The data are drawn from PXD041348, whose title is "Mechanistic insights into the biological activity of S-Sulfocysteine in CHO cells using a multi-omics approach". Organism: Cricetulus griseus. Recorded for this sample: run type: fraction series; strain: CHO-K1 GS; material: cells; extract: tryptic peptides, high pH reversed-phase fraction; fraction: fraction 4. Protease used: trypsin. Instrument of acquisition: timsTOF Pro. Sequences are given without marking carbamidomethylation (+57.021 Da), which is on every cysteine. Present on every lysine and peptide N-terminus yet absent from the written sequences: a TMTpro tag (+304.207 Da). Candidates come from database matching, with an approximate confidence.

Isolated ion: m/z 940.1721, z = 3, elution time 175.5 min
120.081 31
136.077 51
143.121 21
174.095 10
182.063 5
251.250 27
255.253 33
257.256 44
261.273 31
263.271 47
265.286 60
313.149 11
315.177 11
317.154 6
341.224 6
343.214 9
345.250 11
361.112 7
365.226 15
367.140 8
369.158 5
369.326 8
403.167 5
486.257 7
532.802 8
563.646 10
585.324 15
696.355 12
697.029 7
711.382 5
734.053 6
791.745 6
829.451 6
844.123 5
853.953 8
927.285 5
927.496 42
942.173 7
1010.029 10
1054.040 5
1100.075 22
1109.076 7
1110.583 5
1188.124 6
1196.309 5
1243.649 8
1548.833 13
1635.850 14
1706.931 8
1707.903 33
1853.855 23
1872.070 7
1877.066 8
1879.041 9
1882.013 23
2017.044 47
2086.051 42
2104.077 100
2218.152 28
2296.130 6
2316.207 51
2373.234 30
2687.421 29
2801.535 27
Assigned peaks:
b11	1548.833
b12	1635.850
b13	1706.931
b13^2+	853.953
b14^2+	927.496
b15	2017.044
b16	2104.077
b17^2+	1109.076
b18	2316.207
b19	2373.234
b20^2+	1243.649
b22	2687.421
y5-17	486.257
y6-17	585.324
b16-18	2086.051
b17-18^2+	1100.075
F immonium	120.081
Y immonium	136.077
Shortlist:
1. ASLDRPFTNLESAFYSIVGLNSL [95%]
Molecular formula: C122[13C]7H201N29[15N]2O39 | Monoisotopic mass: 2817.4874 Da | Error: +2.5 ppm | Cleavages seen: 11 of 22 | Termini: one end was not made by the enzyme